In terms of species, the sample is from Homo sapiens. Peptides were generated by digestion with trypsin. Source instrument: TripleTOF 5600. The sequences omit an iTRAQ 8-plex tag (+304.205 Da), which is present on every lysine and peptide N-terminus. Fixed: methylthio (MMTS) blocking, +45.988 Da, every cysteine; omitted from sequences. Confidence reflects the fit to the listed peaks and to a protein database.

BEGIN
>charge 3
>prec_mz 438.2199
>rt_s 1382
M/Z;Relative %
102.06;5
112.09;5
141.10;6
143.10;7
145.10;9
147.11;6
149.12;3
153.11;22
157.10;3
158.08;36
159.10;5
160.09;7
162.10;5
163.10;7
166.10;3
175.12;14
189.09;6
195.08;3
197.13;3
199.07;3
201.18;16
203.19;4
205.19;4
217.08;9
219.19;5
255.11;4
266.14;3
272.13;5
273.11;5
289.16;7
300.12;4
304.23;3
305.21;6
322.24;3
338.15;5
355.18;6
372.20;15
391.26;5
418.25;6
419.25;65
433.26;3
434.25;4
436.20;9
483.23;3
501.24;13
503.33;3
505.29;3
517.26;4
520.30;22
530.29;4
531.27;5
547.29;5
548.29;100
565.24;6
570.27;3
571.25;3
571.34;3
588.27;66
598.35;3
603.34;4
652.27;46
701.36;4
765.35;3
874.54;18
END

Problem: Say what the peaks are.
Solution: 175.12 (y1), 289.16 (y2), 436.20 (y3), 565.24 (y4), 652.27 (y5), 765.35 (y6), 419.25 (b1), 548.29 (b2), 272.13 (y2-17), 501.24 (y4-64), 588.27 (y5-64), 701.36 (y6-64), 530.29 (b2-18), 531.27 (b2-17), 391.26 (a1), 520.30 (a2), 189.09 (internal SE-28), 199.07 (internal SE-18), 217.08 (internal SE), 112.09 (R-17 immonium), 305.21 (tag ion)

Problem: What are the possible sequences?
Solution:
1. NEISEM(+15.99)NR | near certain, 99%

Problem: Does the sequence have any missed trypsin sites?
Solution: None present.